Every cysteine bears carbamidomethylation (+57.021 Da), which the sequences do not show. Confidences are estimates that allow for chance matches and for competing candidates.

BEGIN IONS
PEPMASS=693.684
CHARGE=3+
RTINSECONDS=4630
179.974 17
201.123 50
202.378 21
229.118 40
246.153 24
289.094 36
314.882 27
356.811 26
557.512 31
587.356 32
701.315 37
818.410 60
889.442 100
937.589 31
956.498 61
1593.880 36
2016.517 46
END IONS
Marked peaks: 587.356 [y6], 818.410 [y8 +AC], 889.442 [y9 +A], 229.118 [b2 +DI], 956.498 [b9], 201.123 [a2], 289.094 [int(CQ)]
Likeliest peptide: DILCQALAAYAAACQAAGIK (prob. 90%)
Modifications: only the fixed ones | Formula: C89H147N25O28S2 | Explained intensity: 56% | From protein: Mucin-2 (Fcgbp, E9Q9C6) | Residues whose order the peaks leave open: D1-I2, L3-A9, Y10-A11, A13-C14, Q15-K20

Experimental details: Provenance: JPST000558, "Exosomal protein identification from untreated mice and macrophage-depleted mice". In terms of species, the sample is from Mus musculus. Peptides were produced with trypsin as the protease. Acquisition instrument: Q Exactive.